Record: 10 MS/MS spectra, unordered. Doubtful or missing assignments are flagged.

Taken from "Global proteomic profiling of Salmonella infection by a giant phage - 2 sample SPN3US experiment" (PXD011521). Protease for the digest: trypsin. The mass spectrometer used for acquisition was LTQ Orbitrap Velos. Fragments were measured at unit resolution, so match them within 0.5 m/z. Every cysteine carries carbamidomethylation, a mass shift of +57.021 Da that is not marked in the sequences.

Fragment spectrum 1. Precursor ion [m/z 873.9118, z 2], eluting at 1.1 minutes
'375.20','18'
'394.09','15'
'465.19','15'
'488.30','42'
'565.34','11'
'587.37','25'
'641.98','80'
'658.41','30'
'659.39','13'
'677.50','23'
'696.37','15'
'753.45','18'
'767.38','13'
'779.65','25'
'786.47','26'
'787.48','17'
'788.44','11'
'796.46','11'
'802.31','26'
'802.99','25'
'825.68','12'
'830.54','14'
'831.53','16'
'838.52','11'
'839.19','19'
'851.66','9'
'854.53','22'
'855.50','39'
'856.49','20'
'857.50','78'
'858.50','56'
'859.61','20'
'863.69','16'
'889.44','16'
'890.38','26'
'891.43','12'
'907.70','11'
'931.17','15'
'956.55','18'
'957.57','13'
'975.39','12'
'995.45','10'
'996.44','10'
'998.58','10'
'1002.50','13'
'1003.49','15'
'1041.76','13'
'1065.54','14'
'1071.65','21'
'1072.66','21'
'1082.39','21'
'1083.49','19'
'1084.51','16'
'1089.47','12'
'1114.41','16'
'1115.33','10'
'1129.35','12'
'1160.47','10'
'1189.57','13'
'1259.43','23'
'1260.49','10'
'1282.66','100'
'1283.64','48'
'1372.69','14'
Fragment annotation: {"375.20": "y3+", "488.30": "y4+", "587.37": "y5+", "658.41": "y6+", "786.47": "y7+", "857.50": "y8+", "956.55": "y9+", "1071.65": "y10+", "1282.66": "y12+", "641.98": "y12++", "677.50": "y13++", "394.09": "b3+", "465.19": "b4+", "890.38": "b8+", "1089.47": "b10+", "1160.47": "b11+", "1259.43": "b12+", "1372.69": "b13+", "659.39": "y6+ iso1", "787.48": "y7+ iso1", "891.43": "b8+ iso1", "957.57": "y9+ iso1", "1260.49": "b12+ iso1", "1283.64": "y12+ iso1"}
What it could be: {"YDDAPNN[+0.9840]VAQAVIEAR": 0.60, "YDDAPNNVAQ[+0.9840]AVIEAR": 0.30}
The fragments leave the site open.
Measured neutral mass: 1745.809 Da

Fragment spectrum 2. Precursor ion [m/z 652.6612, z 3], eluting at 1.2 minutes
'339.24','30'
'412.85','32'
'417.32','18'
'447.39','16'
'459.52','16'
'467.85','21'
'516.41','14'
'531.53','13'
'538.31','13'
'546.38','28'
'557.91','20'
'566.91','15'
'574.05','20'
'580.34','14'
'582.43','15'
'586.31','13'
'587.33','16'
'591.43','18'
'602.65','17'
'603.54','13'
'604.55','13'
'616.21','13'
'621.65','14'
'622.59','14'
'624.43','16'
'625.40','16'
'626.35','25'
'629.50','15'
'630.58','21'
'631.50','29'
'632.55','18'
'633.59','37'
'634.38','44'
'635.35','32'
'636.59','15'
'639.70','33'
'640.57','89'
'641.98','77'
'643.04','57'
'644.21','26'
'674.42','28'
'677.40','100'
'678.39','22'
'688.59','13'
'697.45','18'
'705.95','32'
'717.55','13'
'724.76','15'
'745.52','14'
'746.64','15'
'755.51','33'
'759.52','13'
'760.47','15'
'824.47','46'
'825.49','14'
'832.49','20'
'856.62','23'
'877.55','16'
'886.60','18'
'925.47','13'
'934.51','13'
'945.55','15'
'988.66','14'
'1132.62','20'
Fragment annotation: {"417.32": "y3+", "580.34": "y4+", "677.40": "y5+", "339.24": "y5++", "824.47": "y6+", "412.85": "y6++", "591.43": "y10++", "641.98": "y11++", "705.95": "y12++", "755.51": "y13++", "886.60": "y15++", "447.39": "b4+", "546.38": "b5+", "674.42": "b6+", "1132.62": "b11+", "566.91": "b11++", "640.57": "b12++", "934.51": "y7-H2O+", "557.91": "b11-H2O++", "631.50": "b12-H2O++", "678.39": "y5+ iso1", "825.49": "y6+ iso1"}
What it could be: {"IAYVVQTN[+0.9840]GGQFPYELR": 0.95, "IAYVVQTNGGQ[+0.9840]FPYELR": 0.05}
The fragments leave the site open.
Explained intensity: 47%
Cleavages seen: 9 of 16
Measured neutral mass: 1954.962 Da
Order not shown by the fragments: I1-A2, Y3-V4, N8-Q11, E15-R17

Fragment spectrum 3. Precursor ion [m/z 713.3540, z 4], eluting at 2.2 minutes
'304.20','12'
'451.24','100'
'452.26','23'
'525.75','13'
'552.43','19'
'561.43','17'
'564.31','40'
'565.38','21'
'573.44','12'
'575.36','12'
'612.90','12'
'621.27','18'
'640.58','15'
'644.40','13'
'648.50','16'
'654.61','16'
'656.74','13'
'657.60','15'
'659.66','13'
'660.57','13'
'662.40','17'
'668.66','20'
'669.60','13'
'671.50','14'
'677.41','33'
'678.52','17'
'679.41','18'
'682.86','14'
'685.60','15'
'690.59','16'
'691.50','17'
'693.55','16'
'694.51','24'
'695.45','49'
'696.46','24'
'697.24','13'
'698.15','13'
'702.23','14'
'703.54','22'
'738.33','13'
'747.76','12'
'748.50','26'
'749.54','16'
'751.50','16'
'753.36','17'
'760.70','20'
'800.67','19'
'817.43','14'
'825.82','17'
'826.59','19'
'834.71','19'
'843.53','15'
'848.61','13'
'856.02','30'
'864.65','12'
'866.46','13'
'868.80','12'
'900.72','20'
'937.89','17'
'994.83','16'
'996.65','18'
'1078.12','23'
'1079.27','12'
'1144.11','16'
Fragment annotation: {"304.20": "y2+", "451.24": "y3+", "564.31": "y4+", "677.41": "y5+", "748.50": "y6+", "760.70": "y14++", "738.33": "b6+", "866.46": "b8+", "900.72": "b17++", "817.43": "y7-H2O+", "452.26": "y3+ iso1", "678.52": "y5+ iso1", "749.54": "y6+ iso1"}
What it could be: {"DFQSLM[+15.9949]AGETSFLATLANTSALLFER as its M+1 isotope": 0.90}
Explained intensity: 29%
Cleavages seen: 9 of 25
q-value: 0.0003
Measured neutral mass: 2849.387 Da (M+1 peak)
Order not shown by the fragments: D1-M6, A7-G8, E9-F12, L13-A17, N18-S20, E25-R26

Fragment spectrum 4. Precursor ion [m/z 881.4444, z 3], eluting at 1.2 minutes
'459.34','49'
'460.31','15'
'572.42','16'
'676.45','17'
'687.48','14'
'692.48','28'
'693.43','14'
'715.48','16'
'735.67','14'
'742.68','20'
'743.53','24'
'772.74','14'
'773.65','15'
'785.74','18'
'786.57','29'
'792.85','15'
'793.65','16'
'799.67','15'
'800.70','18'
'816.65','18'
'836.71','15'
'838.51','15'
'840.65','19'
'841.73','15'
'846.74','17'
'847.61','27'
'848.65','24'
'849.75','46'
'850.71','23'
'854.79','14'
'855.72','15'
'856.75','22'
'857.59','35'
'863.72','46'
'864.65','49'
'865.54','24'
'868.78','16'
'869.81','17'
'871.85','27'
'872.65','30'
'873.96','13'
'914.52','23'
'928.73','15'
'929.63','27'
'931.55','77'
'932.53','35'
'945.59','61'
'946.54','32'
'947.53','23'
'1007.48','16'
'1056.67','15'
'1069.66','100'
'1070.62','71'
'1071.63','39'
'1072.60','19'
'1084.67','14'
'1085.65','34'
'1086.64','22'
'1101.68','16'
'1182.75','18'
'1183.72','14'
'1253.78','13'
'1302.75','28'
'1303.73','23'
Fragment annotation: {"676.45": "y6+", "945.59": "y9+", "742.68": "y15++", "836.71": "y17++", "715.48": "b7+", "786.57": "b8+", "849.75": "b19++", "946.54": "y9+ iso1"}
What it could be: {"TNGEVTLAGGATSPLTGGLPATATE[+14.0157]DVK": 0.30, "TNGEVTLAGGATSPLTGGLPATATED[+14.0157]VK": 0.05}
The fragments leave the site open.
Measured neutral mass: 2641.311 Da

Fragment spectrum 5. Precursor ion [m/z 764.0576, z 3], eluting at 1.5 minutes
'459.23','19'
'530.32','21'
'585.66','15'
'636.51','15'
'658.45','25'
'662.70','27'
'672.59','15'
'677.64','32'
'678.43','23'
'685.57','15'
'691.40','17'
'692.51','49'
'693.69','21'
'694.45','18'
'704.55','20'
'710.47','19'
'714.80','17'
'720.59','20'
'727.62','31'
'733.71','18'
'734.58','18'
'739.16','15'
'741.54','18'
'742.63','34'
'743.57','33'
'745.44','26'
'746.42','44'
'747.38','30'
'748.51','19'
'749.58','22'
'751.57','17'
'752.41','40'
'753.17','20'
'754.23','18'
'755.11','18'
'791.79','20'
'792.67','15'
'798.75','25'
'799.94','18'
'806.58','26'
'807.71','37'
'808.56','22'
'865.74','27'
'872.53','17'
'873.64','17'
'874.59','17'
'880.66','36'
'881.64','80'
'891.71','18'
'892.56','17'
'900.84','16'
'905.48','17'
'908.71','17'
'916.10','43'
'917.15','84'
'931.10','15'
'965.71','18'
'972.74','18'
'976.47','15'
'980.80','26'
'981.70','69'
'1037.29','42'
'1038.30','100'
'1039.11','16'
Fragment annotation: no assignments
What it could be: no peptide assigned
Measured neutral mass: 2289.151 Da

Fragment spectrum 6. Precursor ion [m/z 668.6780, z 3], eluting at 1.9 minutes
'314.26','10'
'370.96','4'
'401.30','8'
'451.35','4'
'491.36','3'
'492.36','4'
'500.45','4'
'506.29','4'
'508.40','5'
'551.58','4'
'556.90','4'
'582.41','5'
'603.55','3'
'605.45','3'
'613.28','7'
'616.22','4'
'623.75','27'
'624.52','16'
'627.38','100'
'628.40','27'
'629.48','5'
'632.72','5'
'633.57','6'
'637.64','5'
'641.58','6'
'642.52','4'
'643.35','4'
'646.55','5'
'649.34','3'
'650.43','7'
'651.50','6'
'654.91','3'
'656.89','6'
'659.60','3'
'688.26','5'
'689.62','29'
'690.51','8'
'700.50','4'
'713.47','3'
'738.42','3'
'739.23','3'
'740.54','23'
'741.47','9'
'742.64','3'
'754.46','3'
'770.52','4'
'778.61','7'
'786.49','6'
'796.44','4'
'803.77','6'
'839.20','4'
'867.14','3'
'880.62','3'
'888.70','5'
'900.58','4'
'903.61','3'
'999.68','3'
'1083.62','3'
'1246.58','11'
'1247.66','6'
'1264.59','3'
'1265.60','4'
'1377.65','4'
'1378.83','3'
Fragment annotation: {"401.30": "y3+", "627.38": "y5+", "314.26": "y5++", "740.54": "y6+", "903.61": "y7+", "582.41": "b5+", "786.49": "b7+", "1264.59": "b11+", "1377.65": "b12+", "689.62": "b12++", "1246.58": "b11-H2O+", "623.75": "b11-H2O++", "628.40": "y5+ iso1", "741.47": "y6+ iso1", "1247.66": "b11-H2O+ iso1", "1378.83": "b12+ iso1"}
What it could be: {"[+42.0106]-ILELAGFLDSYIPEPER": 0.20, "[+42.0106]-IIELAGFLDSYIPEPER": 0.20}
The I/L forms fit the peaks equally well.
Measured neutral mass: 2003.012 Da

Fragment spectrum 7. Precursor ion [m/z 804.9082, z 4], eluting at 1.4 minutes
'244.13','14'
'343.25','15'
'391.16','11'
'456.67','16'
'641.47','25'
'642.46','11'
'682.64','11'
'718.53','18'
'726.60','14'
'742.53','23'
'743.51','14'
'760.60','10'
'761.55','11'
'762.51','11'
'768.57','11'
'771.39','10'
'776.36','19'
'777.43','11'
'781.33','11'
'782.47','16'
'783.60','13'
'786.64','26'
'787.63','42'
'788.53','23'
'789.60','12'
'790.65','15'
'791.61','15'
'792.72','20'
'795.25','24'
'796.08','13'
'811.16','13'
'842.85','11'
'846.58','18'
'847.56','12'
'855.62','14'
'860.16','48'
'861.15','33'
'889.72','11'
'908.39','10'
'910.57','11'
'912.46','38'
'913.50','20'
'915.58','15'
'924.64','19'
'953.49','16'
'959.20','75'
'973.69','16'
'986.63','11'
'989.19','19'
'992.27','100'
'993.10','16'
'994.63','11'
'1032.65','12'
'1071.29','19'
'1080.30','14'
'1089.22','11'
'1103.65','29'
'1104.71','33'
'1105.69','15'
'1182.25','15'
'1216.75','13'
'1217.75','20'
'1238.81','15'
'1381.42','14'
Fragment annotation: {"244.13": "y2+", "343.25": "y3+", "641.47": "y6+", "742.53": "y7+", "855.62": "y8+", "718.53": "b13++", "811.16": "b15++", "860.16": "b16++", "924.64": "b18++", "989.19": "b19++", "1032.65": "b20++", "1089.22": "b21++", "1381.42": "b27++", "915.58": "b18-H2O++", "1080.30": "b21-H2O++", "642.46": "y6+ iso1", "743.51": "y7+ iso1"}
What it could be: {"HIGPDAAQQQEM[+15.9949]LNAVGAESLNALTGQIVPK": 0.50, "HIGPDAAQQQEM[+15.9949]LN[+0.9840]AVGAQSLNALTGQIVPK": 0.10, "HIGPDAAQ[+0.9840]QQEM[+15.9949]LNAVGAQSLNALTGQIVPK": 0.05, "HIGPDAAQQQ[+0.9840]EM[+15.9949]LNAVGAQSLNALTGQIVPK": 0.05}
Measured neutral mass: 3215.604 Da

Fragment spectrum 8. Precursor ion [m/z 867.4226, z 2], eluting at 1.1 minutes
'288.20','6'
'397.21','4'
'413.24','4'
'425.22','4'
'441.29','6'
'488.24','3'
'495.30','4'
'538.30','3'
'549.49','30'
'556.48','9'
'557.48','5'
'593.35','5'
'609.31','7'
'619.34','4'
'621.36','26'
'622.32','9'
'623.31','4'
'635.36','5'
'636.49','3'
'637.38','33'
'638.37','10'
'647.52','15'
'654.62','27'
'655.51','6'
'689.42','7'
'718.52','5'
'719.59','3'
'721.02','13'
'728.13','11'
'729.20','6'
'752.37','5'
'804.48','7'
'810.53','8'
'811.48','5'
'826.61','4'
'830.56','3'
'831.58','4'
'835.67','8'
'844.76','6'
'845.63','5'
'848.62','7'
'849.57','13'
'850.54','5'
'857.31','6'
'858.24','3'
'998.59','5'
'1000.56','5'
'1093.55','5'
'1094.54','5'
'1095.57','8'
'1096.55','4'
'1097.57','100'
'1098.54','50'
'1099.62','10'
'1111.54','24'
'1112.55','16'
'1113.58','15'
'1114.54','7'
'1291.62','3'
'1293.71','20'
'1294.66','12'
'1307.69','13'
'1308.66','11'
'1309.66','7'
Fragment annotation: {"288.20": "y2+", "689.42": "y6+", "804.48": "y7+", "1000.56": "y9+", "1097.57": "y10+", "549.49": "y10++", "810.53": "y14++", "425.22": "b4+", "538.30": "b5+", "637.38": "b6+", "831.58": "b8+", "1291.62": "y12-H2O+", "619.34": "b6-H2O+", "397.21": "a4+", "609.31": "a6+", "638.37": "b6+ iso1", "1098.54": "y10+ iso1"}
What it could be: {"GGYFP[+15.9949]VPPVDSAQDIR": 0.55, "GGYFPVP[+15.9949]PVDSAQDIR": 0.05}
The fragments leave the site open.
Measured neutral mass: 1732.831 Da

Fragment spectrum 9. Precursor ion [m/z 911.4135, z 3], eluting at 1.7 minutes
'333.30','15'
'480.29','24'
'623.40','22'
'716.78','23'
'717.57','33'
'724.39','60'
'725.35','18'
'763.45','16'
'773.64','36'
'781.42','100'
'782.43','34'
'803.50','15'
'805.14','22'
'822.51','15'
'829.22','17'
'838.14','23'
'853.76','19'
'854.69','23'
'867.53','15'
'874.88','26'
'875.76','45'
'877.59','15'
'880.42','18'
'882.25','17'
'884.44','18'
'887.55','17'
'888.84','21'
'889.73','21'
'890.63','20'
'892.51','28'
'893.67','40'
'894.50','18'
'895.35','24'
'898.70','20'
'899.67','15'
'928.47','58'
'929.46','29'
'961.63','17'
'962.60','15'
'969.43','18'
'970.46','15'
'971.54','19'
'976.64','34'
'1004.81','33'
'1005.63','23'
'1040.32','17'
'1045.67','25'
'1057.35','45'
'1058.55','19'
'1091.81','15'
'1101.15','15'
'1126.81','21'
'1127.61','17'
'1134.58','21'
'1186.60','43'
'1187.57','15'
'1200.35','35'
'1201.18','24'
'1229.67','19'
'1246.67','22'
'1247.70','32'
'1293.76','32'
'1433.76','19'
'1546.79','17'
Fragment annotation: {"333.30": "y3+", "480.29": "y4+", "724.39": "y6+", "781.42": "y7+", "928.47": "y8+", "1057.35": "y9+", "1186.60": "y10+", "971.54": "b8+", "1134.58": "b9+", "1247.70": "b10+", "1433.76": "b12+", "717.57": "b12++", "1546.79": "b13+", "976.64": "b16++", "1004.81": "b17++", "1200.35": "b20++", "1293.76": "b22++", "763.45": "y7-H2O+", "725.35": "y6+ iso1", "782.43": "y7+ iso1", "929.46": "y8+ iso1", "1187.57": "y10+ iso1"}
What it could be: {"Q[+0.9840]QILTEEQYLDALEEFGDEFDAK": 0.65, "QQ[+0.9840]ILTEEQYLDALEEFGDEFDAK": 0.15, "QQILTEEQ[+0.9840]YLDALEEFGDEFDAK": 0.15}
The fragments leave the site open.
Measured neutral mass: 2731.219 Da

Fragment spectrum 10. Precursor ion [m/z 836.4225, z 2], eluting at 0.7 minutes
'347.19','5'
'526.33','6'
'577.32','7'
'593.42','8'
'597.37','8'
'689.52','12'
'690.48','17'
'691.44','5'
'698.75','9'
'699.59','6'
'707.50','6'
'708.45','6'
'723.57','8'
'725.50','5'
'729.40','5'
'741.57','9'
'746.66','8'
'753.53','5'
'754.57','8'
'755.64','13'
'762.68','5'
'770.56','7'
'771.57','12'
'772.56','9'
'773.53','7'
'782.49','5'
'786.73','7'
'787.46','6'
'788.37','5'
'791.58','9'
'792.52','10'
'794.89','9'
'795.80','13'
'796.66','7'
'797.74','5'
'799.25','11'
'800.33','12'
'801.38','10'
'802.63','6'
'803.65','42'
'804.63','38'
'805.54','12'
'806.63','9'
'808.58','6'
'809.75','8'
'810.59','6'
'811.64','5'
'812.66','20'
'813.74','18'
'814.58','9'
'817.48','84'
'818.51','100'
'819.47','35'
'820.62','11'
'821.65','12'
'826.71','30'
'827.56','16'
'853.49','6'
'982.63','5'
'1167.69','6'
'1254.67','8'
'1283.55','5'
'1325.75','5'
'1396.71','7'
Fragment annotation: no assignments
What it could be: unidentified
Measured neutral mass: 1670.830 Da